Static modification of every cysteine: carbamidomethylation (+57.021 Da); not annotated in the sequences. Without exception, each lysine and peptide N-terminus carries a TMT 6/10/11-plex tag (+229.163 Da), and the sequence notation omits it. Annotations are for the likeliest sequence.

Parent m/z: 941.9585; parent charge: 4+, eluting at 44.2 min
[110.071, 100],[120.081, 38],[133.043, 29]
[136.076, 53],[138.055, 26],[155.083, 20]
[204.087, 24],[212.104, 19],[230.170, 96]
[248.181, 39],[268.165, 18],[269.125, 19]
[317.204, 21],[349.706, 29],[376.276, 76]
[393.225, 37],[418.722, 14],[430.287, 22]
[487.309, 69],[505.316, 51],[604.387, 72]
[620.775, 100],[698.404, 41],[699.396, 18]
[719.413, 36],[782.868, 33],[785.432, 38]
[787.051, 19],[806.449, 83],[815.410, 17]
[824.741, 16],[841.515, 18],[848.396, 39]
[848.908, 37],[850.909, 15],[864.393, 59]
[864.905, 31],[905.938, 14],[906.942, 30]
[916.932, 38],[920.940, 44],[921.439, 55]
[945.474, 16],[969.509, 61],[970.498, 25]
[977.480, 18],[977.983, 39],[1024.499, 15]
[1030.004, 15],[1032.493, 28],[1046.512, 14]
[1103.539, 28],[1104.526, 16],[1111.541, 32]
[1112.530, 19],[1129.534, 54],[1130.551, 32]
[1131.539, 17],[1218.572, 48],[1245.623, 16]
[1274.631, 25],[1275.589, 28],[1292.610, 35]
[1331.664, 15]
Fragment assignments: none made
Peptide: none found
Measured neutral mass: 3763.805 Da

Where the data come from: The sample analysed here came from Homo sapiens. Conditions of this sample: material: vitreous humor. Proteolytic enzyme: trypsin. Spectra were recorded on Orbitrap Exploris 480 using HCD fragmentation.